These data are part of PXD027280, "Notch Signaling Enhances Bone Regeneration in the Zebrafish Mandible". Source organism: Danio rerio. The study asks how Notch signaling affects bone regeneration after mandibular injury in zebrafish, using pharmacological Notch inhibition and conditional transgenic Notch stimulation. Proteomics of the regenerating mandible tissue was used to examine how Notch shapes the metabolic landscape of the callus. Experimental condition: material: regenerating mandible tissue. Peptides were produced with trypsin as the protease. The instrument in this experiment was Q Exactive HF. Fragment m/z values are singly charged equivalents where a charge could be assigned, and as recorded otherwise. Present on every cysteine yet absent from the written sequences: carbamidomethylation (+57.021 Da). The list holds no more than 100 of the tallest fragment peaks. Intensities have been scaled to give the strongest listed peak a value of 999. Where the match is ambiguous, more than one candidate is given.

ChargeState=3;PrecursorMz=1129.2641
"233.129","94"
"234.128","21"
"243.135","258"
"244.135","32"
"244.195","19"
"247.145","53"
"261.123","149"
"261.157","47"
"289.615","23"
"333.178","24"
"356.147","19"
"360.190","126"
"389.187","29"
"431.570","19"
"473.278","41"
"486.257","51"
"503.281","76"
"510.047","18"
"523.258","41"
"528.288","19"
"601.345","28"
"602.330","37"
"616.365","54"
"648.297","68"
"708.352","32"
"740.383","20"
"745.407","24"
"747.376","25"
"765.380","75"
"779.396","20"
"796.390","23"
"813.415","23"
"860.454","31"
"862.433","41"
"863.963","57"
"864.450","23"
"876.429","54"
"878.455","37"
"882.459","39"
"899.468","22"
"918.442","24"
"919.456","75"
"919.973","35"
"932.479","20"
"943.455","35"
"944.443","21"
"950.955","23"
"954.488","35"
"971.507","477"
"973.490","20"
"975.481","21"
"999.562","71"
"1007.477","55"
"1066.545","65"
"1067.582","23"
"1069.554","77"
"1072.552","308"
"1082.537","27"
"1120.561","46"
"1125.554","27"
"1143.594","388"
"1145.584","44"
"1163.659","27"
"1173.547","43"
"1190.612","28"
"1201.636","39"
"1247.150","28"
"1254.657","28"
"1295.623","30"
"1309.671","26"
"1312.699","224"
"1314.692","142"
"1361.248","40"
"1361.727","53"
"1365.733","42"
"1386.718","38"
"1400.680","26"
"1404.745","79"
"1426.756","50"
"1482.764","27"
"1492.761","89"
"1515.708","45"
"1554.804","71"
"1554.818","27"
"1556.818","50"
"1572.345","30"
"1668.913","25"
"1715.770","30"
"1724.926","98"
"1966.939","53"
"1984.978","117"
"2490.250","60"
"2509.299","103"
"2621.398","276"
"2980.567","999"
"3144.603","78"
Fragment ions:
y3 +DKA	333.178
y5 +GI	503.281
y6 +L	616.365
y7 +E	745.407
y9 +PE	971.507
y9²⁺	486.257
y10 +T	1072.552
y11 +A	1143.594
y14 +LGI	1426.756
y20²⁺	1069.554
y22²⁺ +EL	1190.612
y23²⁺ +Q	1254.657
y24 +I	2621.398
y27 +PYV	2980.567
y28²⁺ +Y	1572.345
b2 +EI	243.135
b6	765.380
b7 +I	878.455
b11	1404.745
y9-NH3	954.488
b5-H2O	648.297
b6-H2O	747.376
b7-H2O	860.454
b11-H2O	1386.718
b23-NH3²⁺	1312.699
int(YP-CO)	233.129
int(YP)	261.123
int(PEE)	356.147
int(PYV)	360.190
int(PYVI)	473.278
What it could be:
1. EIYPYVIQELRPTLDELGIATPEELGIDKA: high
Mass error: +0.0 ppm
Share of listed intensity explained: 60%
Backbone bonds with an ion: 15 of 29
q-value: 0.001
Protein match: Cytochrome c oxidase subunit 5A, mitochondrial (cox5aa, Q4VBU7)
Position in protein: 112-141
Measured neutral mass: 3384.770 Da